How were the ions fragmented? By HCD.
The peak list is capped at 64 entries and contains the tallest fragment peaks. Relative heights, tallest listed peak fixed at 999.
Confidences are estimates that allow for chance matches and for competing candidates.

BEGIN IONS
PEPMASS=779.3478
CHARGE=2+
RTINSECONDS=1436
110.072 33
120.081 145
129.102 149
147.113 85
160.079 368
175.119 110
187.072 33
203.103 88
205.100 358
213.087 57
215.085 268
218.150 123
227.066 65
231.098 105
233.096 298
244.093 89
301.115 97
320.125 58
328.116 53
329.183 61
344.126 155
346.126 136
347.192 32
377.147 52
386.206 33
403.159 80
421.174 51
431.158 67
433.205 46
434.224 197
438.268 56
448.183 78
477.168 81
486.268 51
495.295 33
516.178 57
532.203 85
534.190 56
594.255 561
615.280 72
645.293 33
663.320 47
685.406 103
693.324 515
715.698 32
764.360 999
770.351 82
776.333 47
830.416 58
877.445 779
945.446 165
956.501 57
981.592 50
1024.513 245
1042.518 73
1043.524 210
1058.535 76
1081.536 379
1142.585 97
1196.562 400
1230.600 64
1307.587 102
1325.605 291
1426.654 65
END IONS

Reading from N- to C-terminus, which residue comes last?
Lysine, symbol K.

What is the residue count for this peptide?
Its length is 14 residues.

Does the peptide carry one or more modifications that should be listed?
Yes; carbamidomethylation on C10.

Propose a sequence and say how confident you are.
MTEDGFLAVC[Carbamidomethyl]SEAK, probability 0.99

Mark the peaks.
120.08,imm. F
129.10,y1-H2O+
147.11,y1+
203.10,internal TE-CO
205.10,a2+
213.09,internal TE-H2O
215.09,b2-H2O+
218.15,y2+
231.10,internal TE
233.10,b2+
320.13,internal DGF
328.12,internal TED-H2O
329.18,y3-H2O+
344.13,b3-H2O+
346.13,internal TED
347.19,y3+
433.21,internal DGFL
434.22,y4+
477.17,b4+
516.18,b5-H2O+
534.19,b5+
594.26,y5+
693.32,y6+
764.36,y7+
770.35,p-H2O++
776.33,b7-H2O+
877.45,y8+
1024.51,y9+
1081.54,y10+
1196.56,y11+
1307.59,y12-H2O+
1325.61,y12+
1426.65,y13+